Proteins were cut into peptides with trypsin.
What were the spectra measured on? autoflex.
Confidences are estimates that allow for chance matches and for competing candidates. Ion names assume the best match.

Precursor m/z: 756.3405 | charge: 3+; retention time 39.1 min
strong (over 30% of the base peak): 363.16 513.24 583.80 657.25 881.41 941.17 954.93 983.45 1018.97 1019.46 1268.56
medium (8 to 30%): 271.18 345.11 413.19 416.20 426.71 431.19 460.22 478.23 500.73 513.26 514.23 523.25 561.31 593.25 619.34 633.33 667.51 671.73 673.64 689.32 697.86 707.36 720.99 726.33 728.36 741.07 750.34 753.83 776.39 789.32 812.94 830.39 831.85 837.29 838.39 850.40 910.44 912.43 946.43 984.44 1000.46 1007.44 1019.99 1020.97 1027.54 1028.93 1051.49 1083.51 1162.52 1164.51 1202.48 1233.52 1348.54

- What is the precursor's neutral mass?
  2266.000 Da, where the mass equals 3 times (m/z − 1.00728).

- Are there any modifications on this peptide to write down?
  No, nothing to report.

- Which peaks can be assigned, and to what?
  1019.46,y19²⁺ 13C
983.45,y18²⁺
881.41,y16²⁺
1018.97,y19²⁺
513.24,y4
954.93,y17²⁺
1268.56,b12
1162.52,y10
750.34,prec-H2O³⁺
413.19,y7²⁺
593.25,b6
946.43,b18²⁺
912.43,y8

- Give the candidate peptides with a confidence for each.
  TEAGFSGIQDVYSSTPNHDNK [firm]

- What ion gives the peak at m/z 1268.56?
  Assignment for m/z 1268.56: b12, i.e. the first 12 residues (TEAGFSGIQDVY), charge 1+.

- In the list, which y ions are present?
  y4, y7, y8, y10, y16, y17, y18 and y19.